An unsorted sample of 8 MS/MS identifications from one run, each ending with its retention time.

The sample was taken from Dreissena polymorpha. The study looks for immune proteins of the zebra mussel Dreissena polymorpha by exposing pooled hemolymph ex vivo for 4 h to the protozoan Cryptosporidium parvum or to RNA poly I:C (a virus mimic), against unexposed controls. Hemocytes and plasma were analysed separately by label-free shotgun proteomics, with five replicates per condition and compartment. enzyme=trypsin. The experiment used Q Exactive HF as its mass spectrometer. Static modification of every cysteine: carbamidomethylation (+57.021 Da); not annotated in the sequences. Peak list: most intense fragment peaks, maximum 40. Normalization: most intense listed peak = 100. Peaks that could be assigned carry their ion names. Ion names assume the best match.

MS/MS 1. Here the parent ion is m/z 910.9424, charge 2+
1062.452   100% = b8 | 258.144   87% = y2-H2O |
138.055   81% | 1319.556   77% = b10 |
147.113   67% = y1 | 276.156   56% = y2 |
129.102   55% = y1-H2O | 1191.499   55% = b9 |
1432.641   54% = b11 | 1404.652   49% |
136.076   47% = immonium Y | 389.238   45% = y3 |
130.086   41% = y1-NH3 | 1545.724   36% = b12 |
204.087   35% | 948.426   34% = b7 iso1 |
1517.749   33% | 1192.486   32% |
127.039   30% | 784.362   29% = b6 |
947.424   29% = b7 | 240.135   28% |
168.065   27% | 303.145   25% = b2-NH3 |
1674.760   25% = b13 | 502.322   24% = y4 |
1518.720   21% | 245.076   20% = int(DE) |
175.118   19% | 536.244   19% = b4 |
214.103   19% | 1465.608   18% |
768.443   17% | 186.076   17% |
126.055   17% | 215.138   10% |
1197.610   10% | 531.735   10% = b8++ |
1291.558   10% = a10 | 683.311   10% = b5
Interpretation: YRSEFTYDEQLLEK
ID confidence: 0.99
Recorded at 57.0 min

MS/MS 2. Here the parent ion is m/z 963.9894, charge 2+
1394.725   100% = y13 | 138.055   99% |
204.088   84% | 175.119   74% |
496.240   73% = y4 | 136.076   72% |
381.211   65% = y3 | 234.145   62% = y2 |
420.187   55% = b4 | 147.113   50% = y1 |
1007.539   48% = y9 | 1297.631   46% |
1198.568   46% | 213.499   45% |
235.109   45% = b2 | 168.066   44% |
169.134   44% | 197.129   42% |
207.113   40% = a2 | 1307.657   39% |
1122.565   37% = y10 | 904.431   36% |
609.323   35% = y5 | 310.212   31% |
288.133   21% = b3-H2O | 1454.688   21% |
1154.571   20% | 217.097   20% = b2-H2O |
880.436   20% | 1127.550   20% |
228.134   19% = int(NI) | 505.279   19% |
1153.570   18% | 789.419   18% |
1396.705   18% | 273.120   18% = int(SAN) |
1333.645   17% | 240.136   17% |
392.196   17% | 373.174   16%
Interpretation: FSANISGKDGDLLLDFSK
ID confidence: 0.90
Recorded at 75.1 min

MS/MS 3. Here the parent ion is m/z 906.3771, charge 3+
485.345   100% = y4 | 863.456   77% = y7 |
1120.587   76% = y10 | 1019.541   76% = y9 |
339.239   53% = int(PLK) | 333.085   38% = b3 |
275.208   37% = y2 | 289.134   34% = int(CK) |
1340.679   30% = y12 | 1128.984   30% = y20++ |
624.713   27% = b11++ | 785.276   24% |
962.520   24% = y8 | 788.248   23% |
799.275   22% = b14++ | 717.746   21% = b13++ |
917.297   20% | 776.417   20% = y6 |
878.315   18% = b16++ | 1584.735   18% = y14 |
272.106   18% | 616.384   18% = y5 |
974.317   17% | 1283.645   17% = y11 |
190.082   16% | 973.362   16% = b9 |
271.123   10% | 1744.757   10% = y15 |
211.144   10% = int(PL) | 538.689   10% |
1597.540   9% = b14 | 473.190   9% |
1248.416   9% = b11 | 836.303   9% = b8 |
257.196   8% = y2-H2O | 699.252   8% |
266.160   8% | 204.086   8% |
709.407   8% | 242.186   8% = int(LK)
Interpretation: GDCKGGTCHCDEGYTGVSCMPLKK
ID confidence: 0.99
Recorded at 32.1 min

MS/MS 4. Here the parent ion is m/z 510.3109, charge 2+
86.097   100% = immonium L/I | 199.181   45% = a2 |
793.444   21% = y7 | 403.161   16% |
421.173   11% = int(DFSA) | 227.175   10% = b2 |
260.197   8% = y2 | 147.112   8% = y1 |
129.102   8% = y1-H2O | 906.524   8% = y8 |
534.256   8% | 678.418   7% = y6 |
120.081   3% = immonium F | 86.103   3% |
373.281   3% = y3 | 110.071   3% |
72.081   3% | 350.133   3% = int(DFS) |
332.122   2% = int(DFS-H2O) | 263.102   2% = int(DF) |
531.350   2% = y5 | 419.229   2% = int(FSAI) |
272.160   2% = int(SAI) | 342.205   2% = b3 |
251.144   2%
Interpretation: LLDFSAILK
ID confidence: 0.99
Recorded at 82.6 min

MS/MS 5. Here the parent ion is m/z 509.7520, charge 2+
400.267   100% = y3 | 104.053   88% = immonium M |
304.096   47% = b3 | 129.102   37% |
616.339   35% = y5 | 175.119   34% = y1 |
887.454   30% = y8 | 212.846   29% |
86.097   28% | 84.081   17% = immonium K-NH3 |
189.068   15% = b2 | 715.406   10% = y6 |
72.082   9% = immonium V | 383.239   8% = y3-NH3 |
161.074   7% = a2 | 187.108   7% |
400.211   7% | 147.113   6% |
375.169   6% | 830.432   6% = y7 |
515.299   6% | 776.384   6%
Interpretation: MGDVTDPKR
ID confidence: 0.99
Recorded at 16.8 min

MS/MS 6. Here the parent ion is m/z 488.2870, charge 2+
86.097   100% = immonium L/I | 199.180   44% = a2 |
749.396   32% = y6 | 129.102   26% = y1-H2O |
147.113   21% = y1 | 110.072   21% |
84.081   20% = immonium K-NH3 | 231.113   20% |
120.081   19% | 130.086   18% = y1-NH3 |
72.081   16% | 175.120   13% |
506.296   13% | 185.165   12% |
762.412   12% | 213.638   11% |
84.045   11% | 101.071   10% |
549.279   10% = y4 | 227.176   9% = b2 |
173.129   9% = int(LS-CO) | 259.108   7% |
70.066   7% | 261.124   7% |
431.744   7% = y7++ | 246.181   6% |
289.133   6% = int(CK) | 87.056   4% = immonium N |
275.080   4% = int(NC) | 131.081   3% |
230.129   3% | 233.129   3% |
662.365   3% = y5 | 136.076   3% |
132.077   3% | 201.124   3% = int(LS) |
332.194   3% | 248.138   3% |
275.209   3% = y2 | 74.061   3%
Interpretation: LLSINCKK
ID confidence: 0.99
Recorded at 25.9 min

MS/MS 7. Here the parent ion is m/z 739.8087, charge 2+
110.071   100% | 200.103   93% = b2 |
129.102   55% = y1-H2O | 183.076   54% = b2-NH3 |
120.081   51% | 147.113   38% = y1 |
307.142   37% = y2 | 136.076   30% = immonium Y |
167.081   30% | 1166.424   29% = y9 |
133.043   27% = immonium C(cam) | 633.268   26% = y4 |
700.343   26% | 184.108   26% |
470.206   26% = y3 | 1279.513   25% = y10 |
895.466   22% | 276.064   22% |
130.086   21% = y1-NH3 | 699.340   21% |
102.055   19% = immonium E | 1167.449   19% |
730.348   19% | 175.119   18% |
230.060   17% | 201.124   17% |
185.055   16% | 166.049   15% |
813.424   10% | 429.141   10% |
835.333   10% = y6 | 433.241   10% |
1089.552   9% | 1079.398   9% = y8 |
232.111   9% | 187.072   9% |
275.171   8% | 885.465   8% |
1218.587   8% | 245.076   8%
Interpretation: AQLSDESDYYCK
ID confidence: 0.99
Recorded at 38.9 min

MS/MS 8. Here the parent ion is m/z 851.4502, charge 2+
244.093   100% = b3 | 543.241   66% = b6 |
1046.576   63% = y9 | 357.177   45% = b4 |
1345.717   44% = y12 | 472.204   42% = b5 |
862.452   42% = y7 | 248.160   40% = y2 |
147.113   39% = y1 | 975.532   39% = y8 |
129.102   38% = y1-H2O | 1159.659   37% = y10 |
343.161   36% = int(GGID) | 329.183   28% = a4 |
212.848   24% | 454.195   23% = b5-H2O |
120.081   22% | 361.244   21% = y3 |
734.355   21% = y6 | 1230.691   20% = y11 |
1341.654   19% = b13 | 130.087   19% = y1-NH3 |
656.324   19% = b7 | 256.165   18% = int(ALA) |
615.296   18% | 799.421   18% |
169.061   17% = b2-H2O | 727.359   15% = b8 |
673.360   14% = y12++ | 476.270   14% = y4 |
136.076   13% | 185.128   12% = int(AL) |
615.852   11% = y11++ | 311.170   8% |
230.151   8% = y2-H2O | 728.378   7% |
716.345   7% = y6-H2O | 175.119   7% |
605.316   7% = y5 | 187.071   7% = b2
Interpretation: [Acetyl]-SGGIDALALKEEDITK
ID confidence: 0.99
Recorded at 71.9 min